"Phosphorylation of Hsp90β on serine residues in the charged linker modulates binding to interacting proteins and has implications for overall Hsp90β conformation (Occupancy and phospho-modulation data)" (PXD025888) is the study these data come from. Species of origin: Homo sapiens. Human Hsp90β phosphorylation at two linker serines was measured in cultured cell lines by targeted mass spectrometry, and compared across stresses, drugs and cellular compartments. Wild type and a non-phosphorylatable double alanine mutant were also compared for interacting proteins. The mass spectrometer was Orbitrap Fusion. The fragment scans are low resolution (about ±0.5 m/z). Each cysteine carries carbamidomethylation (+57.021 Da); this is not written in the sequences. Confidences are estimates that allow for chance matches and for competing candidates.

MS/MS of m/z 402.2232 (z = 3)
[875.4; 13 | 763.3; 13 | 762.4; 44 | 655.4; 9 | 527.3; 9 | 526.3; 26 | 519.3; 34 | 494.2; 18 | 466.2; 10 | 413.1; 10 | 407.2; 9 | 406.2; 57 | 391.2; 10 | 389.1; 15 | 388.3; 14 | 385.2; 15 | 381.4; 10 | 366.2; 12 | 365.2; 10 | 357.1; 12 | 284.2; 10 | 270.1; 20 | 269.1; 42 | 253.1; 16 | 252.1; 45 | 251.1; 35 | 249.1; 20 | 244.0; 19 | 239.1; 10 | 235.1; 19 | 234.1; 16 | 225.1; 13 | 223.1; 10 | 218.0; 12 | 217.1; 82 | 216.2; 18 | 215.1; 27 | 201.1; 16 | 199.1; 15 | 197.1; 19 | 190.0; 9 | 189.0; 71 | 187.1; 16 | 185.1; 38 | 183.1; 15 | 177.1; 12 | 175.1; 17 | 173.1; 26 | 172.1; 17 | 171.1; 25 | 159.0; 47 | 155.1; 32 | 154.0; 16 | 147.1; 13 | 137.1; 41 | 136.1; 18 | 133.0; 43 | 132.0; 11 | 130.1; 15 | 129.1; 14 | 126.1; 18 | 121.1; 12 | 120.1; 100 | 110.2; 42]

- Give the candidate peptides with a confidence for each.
  1. LSELGWLHNK[+8.0142] (near certain)

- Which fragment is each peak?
  155.1 y1, 269.1 y2, 406.2 y3, 519.3 y4, 762.4 y6, 875.4 y7, 201.1 b2, 137.1 y1-H2O, 252.1 y2-NH3, 389.1 y3-NH3, 173.1 a2, 251.1 y2-H2O or b5(2+), 159.0 Imm-W, 407.2 y3 iso1, 763.3 y6 iso1

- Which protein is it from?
  Gamma-tubulin complex component 3 (TUBGCP3, Q96CW5), residues 294 to 303.

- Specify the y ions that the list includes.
  y1, y2, y3, y4, y6 and y7.